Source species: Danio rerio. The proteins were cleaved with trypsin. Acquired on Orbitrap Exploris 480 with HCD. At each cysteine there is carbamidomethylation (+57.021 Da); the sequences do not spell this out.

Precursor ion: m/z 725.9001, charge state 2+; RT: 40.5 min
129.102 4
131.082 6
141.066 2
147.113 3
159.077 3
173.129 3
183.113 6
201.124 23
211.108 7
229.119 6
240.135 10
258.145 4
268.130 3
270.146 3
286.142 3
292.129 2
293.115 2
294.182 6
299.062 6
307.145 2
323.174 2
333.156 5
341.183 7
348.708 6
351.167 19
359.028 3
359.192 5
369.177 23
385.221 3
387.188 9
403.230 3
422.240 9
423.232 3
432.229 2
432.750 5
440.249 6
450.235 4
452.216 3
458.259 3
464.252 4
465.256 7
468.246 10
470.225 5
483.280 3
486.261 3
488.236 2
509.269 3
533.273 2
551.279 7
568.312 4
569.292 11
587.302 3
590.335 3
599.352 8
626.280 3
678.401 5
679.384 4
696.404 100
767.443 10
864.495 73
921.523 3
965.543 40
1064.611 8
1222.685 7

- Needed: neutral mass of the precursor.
  1449.786 Da. Working: subtract the proton mass 1.00728 from the m/z, then multiply by 2.

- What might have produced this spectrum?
  * EVGTVTPAPPVQQK | 99%

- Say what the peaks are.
  * 696.404 = y6
* 864.495 = y8
* 965.543 = y9
* 201.124 = a2
* 369.177 = b4-H2O
* 569.292 = b6-H2O
* 468.246 = b5-H2O
* 767.443 = y7
* 387.188 = b4
* 422.240 = internal-PPVQ
* 1064.611 = y10
* 599.352 = y5
* 211.108 = b2-H2O
* 1222.685 = y12
* 229.119 = b2
* 294.182 = internal-PPV
* 131.082 = internal-GT-CO
* 432.750 = y8²⁺
* 359.192 = a4
* 679.384 = y6-NH3
* 258.145 = a3
* 129.102 = y1-H2O
* 286.142 = b3
* 385.221 = y3-H2O
* 587.302 = b6
* 159.077 = internal-GT
* 403.230 = y3
* 270.146 = internal-TPA
* 458.259 = a5
* 147.113 = y1
* 268.130 = b3-H2O
* 486.261 = b5
* 483.280 = y9²⁺
* 141.066 = internal-GT-H2O

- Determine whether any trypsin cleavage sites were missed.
  None were missed.

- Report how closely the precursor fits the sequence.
  m/z (calc) = 725.8986; error = +2.0 ppm.